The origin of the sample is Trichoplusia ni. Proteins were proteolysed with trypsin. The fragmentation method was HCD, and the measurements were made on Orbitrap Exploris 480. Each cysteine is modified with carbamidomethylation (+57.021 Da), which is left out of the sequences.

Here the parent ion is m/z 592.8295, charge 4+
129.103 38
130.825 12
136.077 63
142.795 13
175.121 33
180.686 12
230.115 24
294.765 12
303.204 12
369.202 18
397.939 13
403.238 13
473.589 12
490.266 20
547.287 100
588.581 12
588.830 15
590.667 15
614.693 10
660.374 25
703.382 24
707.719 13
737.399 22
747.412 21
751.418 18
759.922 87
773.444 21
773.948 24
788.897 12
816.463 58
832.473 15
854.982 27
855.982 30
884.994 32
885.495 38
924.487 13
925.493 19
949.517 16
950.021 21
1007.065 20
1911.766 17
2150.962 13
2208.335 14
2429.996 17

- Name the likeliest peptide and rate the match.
  KTQLEHILLRPDTYIGSVER - 99%

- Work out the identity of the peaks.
  547.29 is y5; 759.92 is y13++; 136.08 is imm Y; 816.46 is y14++; 885.50 is y15++ M+1; 175.12 is y1; 884.99 is y15++; 854.98 is b14++; 660.37 is y6; 230.12 is int. TQ; 703.38 is y12++; 773.95 is b13++ M+1; 737.40 is b6; 950.02 is y16++ M+1; 773.44 is b13++; 747.41 is y19+++; 490.27 is y4; 369.20 is b6++; 751.42 is y13-NH3++; 949.52 is y16++; 588.83 is prec-NH3++++ M+1; 832.47 is b7-H2O; 924.49 is y8; 403.24 is y3; 588.58 is prec-NH3++++